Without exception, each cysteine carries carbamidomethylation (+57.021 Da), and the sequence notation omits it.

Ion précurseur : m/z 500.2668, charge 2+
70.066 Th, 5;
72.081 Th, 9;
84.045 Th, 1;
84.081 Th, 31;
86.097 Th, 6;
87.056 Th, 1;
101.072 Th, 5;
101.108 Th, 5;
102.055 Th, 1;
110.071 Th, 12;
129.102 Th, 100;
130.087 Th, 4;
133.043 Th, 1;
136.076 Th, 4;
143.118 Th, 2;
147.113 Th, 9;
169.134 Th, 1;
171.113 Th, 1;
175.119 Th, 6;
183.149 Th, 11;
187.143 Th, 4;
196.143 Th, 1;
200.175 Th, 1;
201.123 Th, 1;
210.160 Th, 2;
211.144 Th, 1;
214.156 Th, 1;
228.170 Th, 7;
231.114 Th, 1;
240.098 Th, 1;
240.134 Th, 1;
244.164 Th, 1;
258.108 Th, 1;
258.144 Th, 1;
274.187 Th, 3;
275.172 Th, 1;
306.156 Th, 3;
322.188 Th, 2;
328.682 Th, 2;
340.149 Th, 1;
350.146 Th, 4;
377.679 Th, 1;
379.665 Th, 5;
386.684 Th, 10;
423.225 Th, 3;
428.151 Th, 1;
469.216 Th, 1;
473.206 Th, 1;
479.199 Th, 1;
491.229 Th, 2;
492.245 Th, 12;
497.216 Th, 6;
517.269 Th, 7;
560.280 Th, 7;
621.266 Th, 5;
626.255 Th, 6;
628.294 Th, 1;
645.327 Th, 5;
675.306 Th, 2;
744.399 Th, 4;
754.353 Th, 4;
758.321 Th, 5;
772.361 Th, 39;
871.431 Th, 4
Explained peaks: 147.113 [y(1) +K]; 423.225 [y(3) +FE]; 772.361 [y(5) +YW]; 386.684 [y(5)++]; 871.431 [y(6) +V]; 228.170 [b(2) +KV]; 129.102 [y(1)-H2O]; 130.087 [y(1)-NH3]; 258.144 [y(2)-H2O]; 754.353 [y(5)-H2O]; 377.679 [y(5)-H2O++]; 210.160 [b(2)-H2O]; 211.144 [b(2)-NH3]; 560.280 [b(4)-NH3]; 101.108 [a(1)]; 200.175 [a(2)]; 497.216 [int YWF]; 626.255 [int YWFE]; 72.081 [imm(V)]; 84.045 [imm(E-H2O)]; 84.081 [imm(K-NH3)]; 102.055 [imm(E)]; 136.076 [imm(Y)]
Potential peptides:
- KVYWFEK (strong, 95%)
Molecular formula: C51H70N10O11
Mass error: -3.5 ppm
Intensity explained: 66%
Bonds covered: 4 of 6
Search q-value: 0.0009
Residues the ladder does not order: Y3-W4, F5-E6

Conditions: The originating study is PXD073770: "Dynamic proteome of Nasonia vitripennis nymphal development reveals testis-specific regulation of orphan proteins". Sample organism: Nasonia vitripennis. Digestion of the proteins employed trypsin. The peptides were measured on Q Exactive HF.